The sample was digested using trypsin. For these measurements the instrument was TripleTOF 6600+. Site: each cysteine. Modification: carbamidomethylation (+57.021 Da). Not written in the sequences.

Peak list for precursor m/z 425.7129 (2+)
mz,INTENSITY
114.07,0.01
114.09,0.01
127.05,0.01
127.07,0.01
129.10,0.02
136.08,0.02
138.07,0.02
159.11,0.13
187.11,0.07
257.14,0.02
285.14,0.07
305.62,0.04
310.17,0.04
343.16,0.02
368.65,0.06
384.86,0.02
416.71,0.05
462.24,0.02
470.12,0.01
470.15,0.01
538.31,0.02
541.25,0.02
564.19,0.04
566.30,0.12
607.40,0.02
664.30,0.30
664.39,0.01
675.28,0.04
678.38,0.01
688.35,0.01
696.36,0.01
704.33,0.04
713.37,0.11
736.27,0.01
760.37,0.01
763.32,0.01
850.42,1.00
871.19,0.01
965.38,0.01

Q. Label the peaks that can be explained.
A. 310.17 [y2 +YK], 566.30 [y5 +GAQ], 713.37 [y6 +F], 285.14 [b2 +HF], 541.25 [b5 +GAQ], 704.33 [b6 +Y], 129.10 [y1-H2O], 257.14 [a2], 416.71 [p-H2O(2+)], 850.42 [p], 136.08 [Y immonium]

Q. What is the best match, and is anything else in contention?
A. HFGAQYK (prob. 95%)

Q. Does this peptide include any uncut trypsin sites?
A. None present.

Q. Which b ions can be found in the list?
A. b2, b5 and b6.

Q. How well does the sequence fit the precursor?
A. Referenced to the computed m/z of 425.7139, the error is -2.5 ppm.

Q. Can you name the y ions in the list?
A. y2, y5 and y6.